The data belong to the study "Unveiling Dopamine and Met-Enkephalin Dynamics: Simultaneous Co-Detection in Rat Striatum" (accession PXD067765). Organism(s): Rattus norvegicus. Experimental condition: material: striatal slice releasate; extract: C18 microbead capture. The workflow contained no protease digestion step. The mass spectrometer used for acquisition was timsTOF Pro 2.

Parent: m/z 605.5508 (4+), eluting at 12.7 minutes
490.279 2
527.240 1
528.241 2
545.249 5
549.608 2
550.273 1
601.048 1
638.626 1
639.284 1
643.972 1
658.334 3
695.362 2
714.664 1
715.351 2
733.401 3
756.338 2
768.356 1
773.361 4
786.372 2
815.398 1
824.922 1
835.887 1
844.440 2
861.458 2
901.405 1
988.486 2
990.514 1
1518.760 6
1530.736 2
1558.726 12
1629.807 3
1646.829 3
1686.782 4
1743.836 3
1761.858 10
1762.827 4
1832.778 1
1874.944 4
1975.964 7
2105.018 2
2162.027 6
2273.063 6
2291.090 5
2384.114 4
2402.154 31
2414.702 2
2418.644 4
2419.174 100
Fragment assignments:
490.279: y4
733.401: y6 +KD
861.458: y7 +Q
990.514: y8 +E
695.362: y12^2
1518.760: y13 +E
1646.829: y14 +Q
549.608: y14^3
1761.858: y15 +D
1874.944: y16 +L
1975.964: y17 +T
988.486: y17^2
2105.018: y18 +E
2162.027: y19 +G
2291.090: y20 +E
545.249: b5
658.334: b6 +L
773.361: b7 +D
901.405: b8 +Q
715.351: b13^2
1558.726: b14 +E
1686.782: b15 +Q
643.972: b17^3 +KD
2273.063: b20 +ETL
844.440: y7-NH3
1629.807: y14-NH3
815.398: y14-NH3^2
1743.836: y15-H2O
527.240: b5-H2O
756.338: b7-NH3
1530.736: a14
601.048: prec-H2O^4
2419.174: prec
Best candidate: KEGETLDQEARTAEQKDETLK (99%)
Calculated monoisotopic mass: 2418.1874 Da
Intensity explained: 78%
Bonds covered: 14 of 20
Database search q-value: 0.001
Measured neutral mass: 2418.174 Da
Order not shown by the fragments: A10-A13, K16-D17, E18-L20